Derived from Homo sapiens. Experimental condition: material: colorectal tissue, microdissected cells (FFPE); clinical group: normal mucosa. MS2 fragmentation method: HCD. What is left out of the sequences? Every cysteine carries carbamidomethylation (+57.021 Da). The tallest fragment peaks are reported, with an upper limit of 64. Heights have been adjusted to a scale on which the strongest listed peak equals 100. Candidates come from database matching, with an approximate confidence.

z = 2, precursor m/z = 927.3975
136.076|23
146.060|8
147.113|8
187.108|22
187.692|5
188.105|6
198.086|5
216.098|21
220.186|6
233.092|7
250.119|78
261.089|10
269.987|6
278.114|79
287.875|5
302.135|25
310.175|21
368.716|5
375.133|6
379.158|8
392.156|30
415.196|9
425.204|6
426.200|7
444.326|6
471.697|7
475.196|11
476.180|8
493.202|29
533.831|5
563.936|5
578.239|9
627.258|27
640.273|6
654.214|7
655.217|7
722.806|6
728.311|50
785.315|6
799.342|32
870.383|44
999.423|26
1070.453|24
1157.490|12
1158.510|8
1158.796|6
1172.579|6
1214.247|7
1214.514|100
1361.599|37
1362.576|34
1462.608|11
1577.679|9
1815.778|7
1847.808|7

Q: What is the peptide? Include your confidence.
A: NYNTFGSAEAATSDDYK (99%)

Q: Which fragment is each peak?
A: 147.11 = y1; 310.18 = y2; 425.20 = y3; 627.26 = y5; 728.31 = y6; 799.34 = y7; 870.38 = y8; 999.42 = y9; 1070.45 = y10; 1157.49 = y11; 1214.51 = y12; 1361.60 = y13; 1462.61 = y14; 278.11 = b2; 392.16 = b3; 493.20 = b4; 640.27 = b5; 722.81 = y14-H2O++; 261.09 = b2-NH3; 375.13 = b3-NH3; 475.20 = b4-H2O; 476.18 = b4-NH3; 250.12 = a2; 198.09 = int NT-H2O; 216.10 = int NT; 379.16 = int YNT; 136.08 = Imm-Y

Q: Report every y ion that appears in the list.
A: y1, y2, y3, y5, y6, y7, y8, y9, y10, y11, y12, y13 and y14.

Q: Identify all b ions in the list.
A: b2, b3, b4 and b5.

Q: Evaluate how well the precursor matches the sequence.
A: Calculated m/z 927.3949 implies an error of +2.9 ppm.